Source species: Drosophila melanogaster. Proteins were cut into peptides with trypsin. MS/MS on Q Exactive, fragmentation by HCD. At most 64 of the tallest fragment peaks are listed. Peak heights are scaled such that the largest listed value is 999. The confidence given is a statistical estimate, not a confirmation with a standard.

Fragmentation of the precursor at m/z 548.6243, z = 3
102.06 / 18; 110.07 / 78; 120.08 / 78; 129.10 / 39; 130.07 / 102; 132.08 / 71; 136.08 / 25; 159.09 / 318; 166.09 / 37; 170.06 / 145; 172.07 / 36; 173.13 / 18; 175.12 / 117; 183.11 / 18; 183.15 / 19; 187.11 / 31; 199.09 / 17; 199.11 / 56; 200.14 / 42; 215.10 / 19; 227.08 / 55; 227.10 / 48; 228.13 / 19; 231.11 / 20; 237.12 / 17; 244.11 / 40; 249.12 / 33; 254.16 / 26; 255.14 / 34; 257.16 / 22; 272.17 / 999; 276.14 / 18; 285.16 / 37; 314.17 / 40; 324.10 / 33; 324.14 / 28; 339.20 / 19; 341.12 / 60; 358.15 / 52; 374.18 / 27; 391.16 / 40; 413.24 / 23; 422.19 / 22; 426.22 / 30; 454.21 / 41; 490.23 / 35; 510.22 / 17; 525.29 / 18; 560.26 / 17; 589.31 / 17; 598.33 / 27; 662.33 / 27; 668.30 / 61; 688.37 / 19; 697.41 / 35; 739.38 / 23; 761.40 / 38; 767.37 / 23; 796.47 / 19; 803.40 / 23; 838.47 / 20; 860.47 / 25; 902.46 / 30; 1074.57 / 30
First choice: WGNIVDVVVM(ox)KDPR
Certainty: 99%
Other possibilities: none
Elemental formula: C73H118N20O21S; Theoretical neutral mass: 1642.8501 Da; Error: +0.6 ppm; Matched intensity: 64%; Bonds covered: 8 of 13; Observed mass: 1642.851 Da
Identified fragments:
y2+	272.17
imm W	159.09
y1+	175.12
b6-NH3+	668.30
b3-NH3+	341.12
b3+	358.15
internal NI-CO	200.14
b4-NH3+	454.21
internal M(ox)KD	391.16
b2+	244.11
internal VDV	314.17
y6+	761.40
internal GNI	285.16
internal GN	172.07
internal VM(ox)KD	490.23
y2-NH3+	255.14
internal VD-CO	187.11
y9+	1074.57
y5-CH4SO+	598.33
y5+	662.33
y2-H2O+	254.16
y7+	860.47
b7-NH3+	767.37
internal VDVV	413.24
internal NI	228.13
y7-CH4SO+	796.47
internal VD	215.10
internal M(ox)K	276.14